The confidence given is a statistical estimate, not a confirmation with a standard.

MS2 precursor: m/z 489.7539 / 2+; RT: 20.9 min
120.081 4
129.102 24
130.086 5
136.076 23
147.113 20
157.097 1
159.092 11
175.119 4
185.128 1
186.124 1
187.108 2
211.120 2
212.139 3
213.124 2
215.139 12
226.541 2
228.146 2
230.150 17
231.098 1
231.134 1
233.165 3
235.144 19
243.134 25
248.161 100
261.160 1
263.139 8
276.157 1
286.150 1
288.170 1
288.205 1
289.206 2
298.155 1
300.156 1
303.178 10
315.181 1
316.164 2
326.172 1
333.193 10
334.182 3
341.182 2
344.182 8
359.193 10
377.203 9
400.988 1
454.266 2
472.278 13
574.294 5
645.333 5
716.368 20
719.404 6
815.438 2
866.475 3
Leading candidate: YVAAGVDQR - 0.99
Molecular formula: C42H67N13O14 | Precursor error: +0.2 ppm | Backbone bonds with an ion: 6 of 8 | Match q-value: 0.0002 | Source protein: UPF0597 protein Ferpe_1663 (Ferpe_1663, H9UDX8) | Organism: Fervidobacterium pennivorans
Annotated peaks: immonium Y 136.076, y7 716.368, a2 235.144, y2 303.178, b2 263.139, y6 645.333, y5 574.294, y1 175.119, b3-H2O 316.164, y8 815.438, y2-NH3 286.150

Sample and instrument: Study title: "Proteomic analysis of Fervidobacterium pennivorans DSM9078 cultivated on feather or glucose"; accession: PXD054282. The sample was obtained from Fervidobacterium pennivorans DSM 9078. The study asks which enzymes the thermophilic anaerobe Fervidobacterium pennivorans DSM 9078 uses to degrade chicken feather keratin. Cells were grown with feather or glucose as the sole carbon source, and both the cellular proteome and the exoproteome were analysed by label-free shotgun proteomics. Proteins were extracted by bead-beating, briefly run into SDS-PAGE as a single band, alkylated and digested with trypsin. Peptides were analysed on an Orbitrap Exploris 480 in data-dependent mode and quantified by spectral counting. Conditions of this sample: strain: DSM 9078; genome: CP003260. Cleaved with trypsin. These spectra were measured on Orbitrap Exploris 480.